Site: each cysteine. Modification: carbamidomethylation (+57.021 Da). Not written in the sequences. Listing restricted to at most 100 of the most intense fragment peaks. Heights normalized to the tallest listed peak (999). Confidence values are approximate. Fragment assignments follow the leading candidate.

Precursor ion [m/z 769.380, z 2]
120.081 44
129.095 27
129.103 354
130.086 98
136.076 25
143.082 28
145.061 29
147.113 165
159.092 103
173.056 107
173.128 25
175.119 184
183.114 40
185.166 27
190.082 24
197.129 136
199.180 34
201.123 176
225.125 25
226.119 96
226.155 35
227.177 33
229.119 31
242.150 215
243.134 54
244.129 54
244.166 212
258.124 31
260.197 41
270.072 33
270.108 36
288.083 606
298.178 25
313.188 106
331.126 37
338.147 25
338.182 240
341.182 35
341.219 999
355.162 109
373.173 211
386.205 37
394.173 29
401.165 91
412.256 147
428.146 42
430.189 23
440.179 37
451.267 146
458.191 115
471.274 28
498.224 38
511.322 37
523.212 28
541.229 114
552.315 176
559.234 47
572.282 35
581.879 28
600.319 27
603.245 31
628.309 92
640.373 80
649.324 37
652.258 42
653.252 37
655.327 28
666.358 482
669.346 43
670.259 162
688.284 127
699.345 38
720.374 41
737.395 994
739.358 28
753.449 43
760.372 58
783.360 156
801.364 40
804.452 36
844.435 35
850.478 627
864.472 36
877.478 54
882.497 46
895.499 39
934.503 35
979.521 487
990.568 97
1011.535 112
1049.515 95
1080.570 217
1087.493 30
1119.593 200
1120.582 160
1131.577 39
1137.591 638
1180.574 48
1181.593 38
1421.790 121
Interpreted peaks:
136.076,imm(Y)
145.061,a(2)
173.056,b(2)
175.119,y(1)
201.123,DL-28 internal
225.125,EI-18 internal
229.119,DL internal
243.134,EI internal
270.072,b(3)-18
288.083,b(3)
338.182,y(2)
373.173,a(4)
401.165,b(4)
440.179,b(5)-18
451.267,y(3)
458.191,b(5)
541.229,b(6)-18
552.315,y(4)
559.234,b(6)
666.358,y(5)
688.284,b(7)
720.374,y(6)-17
737.395,y(6)
760.372,precursor-18^2
783.360,b(8)-18
801.364,b(8)
850.478,y(7)
979.521,y(8)
1080.570,y(9)
1087.493,b(11)
1137.591,y(10)
Candidate peptides:
1. GDDLGTEIANTLYR (0.99)
Formula: C65H104N18O25
Calculated monoisotopic mass: 1536.7420 Da
Share of listed intensity explained: 53%
Neutral mass: 1536.745 Da
Order taken from the database: G1-D2

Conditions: The biological material was derived from Homo sapiens. The fragmentation method was HCD.